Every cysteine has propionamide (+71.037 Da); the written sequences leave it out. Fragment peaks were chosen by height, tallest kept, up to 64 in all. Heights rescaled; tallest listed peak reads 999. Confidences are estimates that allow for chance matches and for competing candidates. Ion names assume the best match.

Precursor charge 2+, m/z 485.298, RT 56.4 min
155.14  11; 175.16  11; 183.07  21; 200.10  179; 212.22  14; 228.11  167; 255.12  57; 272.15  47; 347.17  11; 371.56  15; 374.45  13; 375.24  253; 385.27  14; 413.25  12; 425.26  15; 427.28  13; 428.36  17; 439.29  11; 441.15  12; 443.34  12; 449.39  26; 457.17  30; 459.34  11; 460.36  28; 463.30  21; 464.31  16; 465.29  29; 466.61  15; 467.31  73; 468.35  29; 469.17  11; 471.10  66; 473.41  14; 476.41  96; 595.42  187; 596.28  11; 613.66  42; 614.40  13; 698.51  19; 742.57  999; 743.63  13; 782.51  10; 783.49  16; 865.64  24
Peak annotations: 200.10 = a2, 228.11 = b2, 255.12 = y2-NH3, 272.15 = y2, 375.24 = b3, 460.36 = a4, 465.29 = y4-NH3, 476.41 = precursor-H2O 2+, 595.42 = y5, 596.28 = y5 M+1, 742.57 = y6, 743.63 = y6 M+1
First choice: NIFLPLPR
P(correct): 99%
Modified residues: none | Calculated monoisotopic mass: 968.5807 Da | Intensity explained: 76%

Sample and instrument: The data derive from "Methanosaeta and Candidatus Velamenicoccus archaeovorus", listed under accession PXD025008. Experimental condition: run type: fraction series; organism: Methanosaeta and Candidatus Velamenicoccus archaeovorus (enrichment culture); material: cells; medium: methanogenic medium with limonene as carbon source; extract: 10 000 S pellet (10kS cells); fraction: gel slice 10. Protease used: trypsin. Acquired on LTQ Orbitrap Velos with CID. MS2 resolution: low (0.5 m/z tolerance).